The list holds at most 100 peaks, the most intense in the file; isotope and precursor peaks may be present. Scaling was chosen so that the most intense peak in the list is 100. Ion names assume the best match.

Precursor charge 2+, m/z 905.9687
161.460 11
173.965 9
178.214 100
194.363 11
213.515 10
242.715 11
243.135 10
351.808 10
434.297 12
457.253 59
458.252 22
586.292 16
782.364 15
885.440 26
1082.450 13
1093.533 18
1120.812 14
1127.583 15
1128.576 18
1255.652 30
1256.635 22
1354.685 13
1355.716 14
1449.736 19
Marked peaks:
457.253  y4
586.292  y5
885.440  y8
1127.583  y9
1255.652  y10
1354.685  b11
458.252  y4 M+1
1128.576  y9 M+1
Suggested sequence: AELEIQK[GG]DALEPGQR
Match probability: 0.90
Monoisotopic mass: 1809.9221 Da | Precursor mass error: +0.4 ppm | Explained intensity: 40% | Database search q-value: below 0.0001 | Neutral mass: 1809.923 Da | Order not shown by the fragments: A1-I5, D8-L10, P12-R15

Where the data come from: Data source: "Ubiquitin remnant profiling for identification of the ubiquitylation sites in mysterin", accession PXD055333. The sample is from Homo sapiens. Conditions of this sample: strain: HEK293T; material: cells; genotype: mysterin RZ finger mutant (H4509A) overexpression; extract: K-ε-GG ubiquitin remnant peptide enrichment. The protein sample was treated with trypsin for digestion. Data were collected with HCD fragmentation on Orbitrap Fusion Lumos.